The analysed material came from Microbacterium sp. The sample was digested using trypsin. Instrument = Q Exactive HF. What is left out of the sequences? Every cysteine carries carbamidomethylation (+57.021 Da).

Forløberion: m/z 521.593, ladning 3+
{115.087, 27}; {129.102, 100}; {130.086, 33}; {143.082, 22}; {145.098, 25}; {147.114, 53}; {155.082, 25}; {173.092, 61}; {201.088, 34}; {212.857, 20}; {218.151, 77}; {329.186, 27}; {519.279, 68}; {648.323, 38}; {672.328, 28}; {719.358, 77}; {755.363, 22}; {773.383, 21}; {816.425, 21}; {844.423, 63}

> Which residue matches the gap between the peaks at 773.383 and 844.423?
It works out to 71.040, which fits alanine (A) (residue mass 71.037).

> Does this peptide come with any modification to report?
Modifications to report: none.

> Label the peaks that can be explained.
147.114: y1 +K | 218.151: y2 +A | 519.279: y5 +ATE | 648.323: y6 +E | 719.358: y7 +A | 672.328: b6 | 773.383: b7 +T | 844.423: b8 +A | 129.102: y1-H2O | 130.086: y1-NH3 | 329.186: y3-H2O | 755.363: b7-H2O | 816.425: a8 | 115.087: AA-CO internal | 143.082: AA internal | 145.098: TA-CO internal | 155.082: TA-H2O internal | 173.092: TA internal | 201.088: AE internal

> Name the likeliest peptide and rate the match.
- ADDRTLTAAEATEAK, 0.99